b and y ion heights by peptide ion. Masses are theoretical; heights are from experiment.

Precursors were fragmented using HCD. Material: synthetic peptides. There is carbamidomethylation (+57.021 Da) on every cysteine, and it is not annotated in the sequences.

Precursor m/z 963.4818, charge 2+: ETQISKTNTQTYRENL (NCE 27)
• 359.156   58% [b3]
• 472.240   26% [b4]
• 531.289   15% [y4]
• 559.272   10% [b5]
• 684.349   19% [y11^2]
• 694.352   15% [y5]
• 727.865   29% [y12^2]
• 776.392   11% [b13^2]
• 784.407   19% [y13^2]
• 788.415   16% [b7]
• 795.400   24% [y6]
• 840.913   15% [b14^2]
• 848.437   37% [y14^2]
• 897.935   39% [b15^2]
• 898.961   36% [y15^2]
• 923.458   19% [y7]
• 1024.506   24% [y8]
• 1131.564   5% [b10]
• 1138.549   42% [y9]
• 1232.612   5% [b11]
• 1239.596   95% [y10]
• 1367.691   31% [y11]
• 1454.723   100% [y12]
• 1567.807   23% [y13]

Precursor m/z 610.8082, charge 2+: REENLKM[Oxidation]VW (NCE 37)
• 205.097   24% [y1]
• 265.122   1% [b4^2]
• 286.151   3% [b2]
• 304.166   11% [y2]
• 321.664   1% [b5^2]
• 385.711   2% [b6^2]
• 415.194   8% [b3]
• 451.201   2% [y3]
• 459.229   16% [b7^2]
• 508.763   5% [b8^2]
• 529.237   21% [b4]
• 642.321   35% [b5]
• 770.416   100% [b6]
• 917.451   4% [b7]
• 935.466   1% [y7]
• 1016.519   1% [b8]

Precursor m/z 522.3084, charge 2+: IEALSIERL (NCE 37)
• 132.102   2% [y1]
• 243.134   68% [b2]
• 288.203   11% [y2]
• 314.171   25% [b3]
• 417.246   12% [y3]
• 514.287   1% [b5]
• 530.330   13% [y4]
• 617.362   72% [y5]
• 730.446   32% [y6]
• 801.483   100% [y7]
• 912.515   7% [b8]
• 930.525   40% [y8]

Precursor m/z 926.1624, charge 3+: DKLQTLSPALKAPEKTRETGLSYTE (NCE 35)
• 148.060   45% [y1]
• 244.129   94% [b2]
• 249.108   100% [y2]
• 357.213   85% [b3]
• 412.171   4% [y3]
• 485.272   17% [b4]
• 586.320   17% [b5]
• 633.874   8% [b12^2]
• 699.404   17% [b6]
• 755.873   13% [y13^2]
• 786.436   14% [b7]
• 855.439   11% [y15^2]
• 911.981   4% [y16^2]
• 954.525   16% [b9]
• 996.026   32% [y18^2]
• 1039.542   25% [y19^2]
• 1067.609   12% [b10]
• 1096.084   10% [y20^2]
• 1146.608   29% [y21^2]
• 1156.548   8% [y10]
• 1210.637   15% [y22^2]
• 1264.690   5% [b23^2]
• 1267.179   12% [y23^2]
• 1284.643   9% [y11]
• 1510.738   20% [y13]
• 1581.776   5% [y14]

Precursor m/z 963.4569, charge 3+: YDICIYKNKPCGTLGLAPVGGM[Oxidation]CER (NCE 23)
• 175.119   4% [y1]
• 279.098   9% [b2]
• 392.182   7% [b3]
• 461.199   21% [y8^2]
• 552.212   21% [b4]
• 665.296   15% [b5]
• 668.249   4% [y5]
• 725.271   11% [y6]
• 807.376   3% [b13^2]
• 824.339   3% [y7]
• 828.360   3% [b6]
• 863.918   11% [b14^2]
• 892.429   6% [b15^2]
• 909.937   3% [y17^2]
• 921.392   100% [y8]
• 948.971   14% [b16^2]
• 966.958   5% [y18^2]
• 984.490   47% [b17^2]
• 992.429   29% [y9]
• 1031.005   6% [y19^2]
• 1070.498   4% [b8]
• 1082.550   4% [b19^2]
• 1105.513   8% [y10]
• 1112.537   10% [y20^2]
• 1162.534   25% [y11]
• 1169.079   3% [y21^2]
• 1198.593   9% [b9]
• 1249.095   5% [y22^2]
• 1275.618   8% [y12]
• 1376.666   3% [y13]

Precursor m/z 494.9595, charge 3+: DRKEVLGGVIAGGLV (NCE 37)
• 118.086   100% [y1]
• 231.170   13% [y2]
• 272.135   4% [b2]
• 371.216   2% [b6^2]
• 399.727   3% [b7^2]
• 400.230   3% [b3]
• 428.238   10% [b8^2]
• 477.772   45% [b9^2]
• 529.273   5% [b4]
• 534.314   22% [b10^2]
• 569.833   4% [b11^2]
• 598.343   2% [b12^2]
• 626.854   3% [b13^2]
• 628.341   7% [b5]
• 741.425   9% [b6]
• 798.447   7% [b7]
• 855.468   22% [b8]
• 954.537   32% [b9]
• 1067.621   5% [b10]
• 1138.658   2% [b11]
• 1252.701   25% [b13]

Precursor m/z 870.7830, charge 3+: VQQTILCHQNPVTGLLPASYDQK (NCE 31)
• 147.113   5% [y1]
• 228.134   41% [b2]
• 275.171   14% [y2]
• 356.193   11% [b3]
• 390.198   8% [y3]
• 404.695   6% [y7^2]
• 457.241   6% [b4]
• 553.262   10% [y4]
• 570.325   3% [b5]
• 596.814   1% [y11^2]
• 611.803   14% [b10^2]
• 640.294   15% [y5]
• 660.330   5% [b11^2]
• 683.409   1% [b6]
• 694.875   2% [y13^2]
• 709.864   2% [b12^2]
• 711.331   6% [y6]
• 760.388   2% [b13^2]
• 788.899   2% [b14^2]
• 808.384   100% [y7]
• 884.455   2% [y16^2]
• 921.468   16% [y8]
• 964.470   2% [y17^2]
• 980.498   3% [b8]
• 1034.552   3% [y9]
• 1077.554   2% [y19^2]
• 1091.573   13% [y10]
• 1108.557   2% [b9]
• 1192.621   27% [y11]
• 1222.600   12% [b10]
• 1291.689   2% [y12]
• 1388.742   5% [y13]
• 1502.785   2% [y14]

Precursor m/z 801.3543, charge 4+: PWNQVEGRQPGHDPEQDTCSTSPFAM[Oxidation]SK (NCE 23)
• 147.113   2% [y1]
• 234.145   7% [y2]
• 284.139   10% [b2]
• 348.673   34% [y6^2]
• 381.180   5% [y3]
• 392.189   13% [y7^2]
• 398.182   2% [b3]
• 442.713   3% [y8^2]
• 452.217   7% [y4]
• 484.241   1% [b8^2]
• 486.229   4% [y9^2]
• 526.241   1% [b4]
• 548.270   3% [b9^2]
• 566.244   10% [y10^2]
• 576.601   4% [b15^3]
• 599.286   7% [y5]
• 616.768   4% [y11^2]
• 619.287   10% [b16^3]
• 625.307   3% [b11^2]
• 625.309   3% [b5]
• 657.630   26% [b17^3]
• 691.312   42% [b18^3]
• 693.837   5% [b12^2]
• 696.339   100% [y6]
• 738.311   5% [y13^2]
• 744.656   20% [b19^3]
• 745.981   1% [y20^3]
• 751.350   22% [b13^2]
• 754.352   3% [b6]
• 773.666   10% [b20^3]
• 783.371   43% [y7]
• 798.015   2% [y21^3]
• 799.877   1% [b14^2]
• 807.349   8% [b21^3]
• 817.022   2% [y22^3]
• 836.360   10% [b22^3]
• 851.358   5% [y15^2]
• 864.398   8% [b15^2]
• 884.418   21% [y8]
• 928.427   8% [b16^2]
• 941.412   1% [b25^3]
• 971.450   28% [y9]
• 973.759   4% [y26^3]
• 985.941   15% [b17^2]
• 990.424   1% [b26^3]
• 1035.786   1% [y27^3]
• 1036.464   18% [b18^2]
• 1116.480   6% [b19^2]
• 1131.481   13% [y10]
• 1159.996   4% [b20^2]
• 1210.520   4% [b21^2]
• 1232.529   3% [y11]
• 1254.036   6% [b22^2]
• 1347.556   2% [y12]
• 1501.693   1% [b13]

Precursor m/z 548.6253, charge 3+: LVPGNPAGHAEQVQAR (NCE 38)
• 175.119   93% [y1]
• 213.160   16% [b2]
• 374.215   21% [y3]
• 469.744   31% [y8^2]
• 473.283   10% [y4]
• 498.254   35% [y9^2]
• 582.299   100% [y11^2]
• 601.342   33% [y5]
• 639.321   18% [y12^2]
• 667.832   19% [y13^2]
• 716.358   17% [y14^2]
• 730.384   30% [y6]
• 801.421   55% [y7]
• 938.480   24% [y8]
• 995.502   32% [y9]
• 1066.539   12% [y10]

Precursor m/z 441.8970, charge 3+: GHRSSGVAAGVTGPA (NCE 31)
• 187.108   100% [y2]
• 244.129   27% [y3]
• 341.175   11% [b7^2]
• 345.177   6% [y4]
• 376.694   27% [b8^2]
• 412.212   34% [b9^2]
• 440.723   94% [b10^2]
• 490.257   17% [b11^2]
• 540.781   7% [b12^2]
• 569.292   9% [b13^2]
• 582.274   4% [b6]
• 681.343   8% [b7]
• 752.380   13% [b8]
• 823.417   13% [b9]
• 880.438   47% [b10]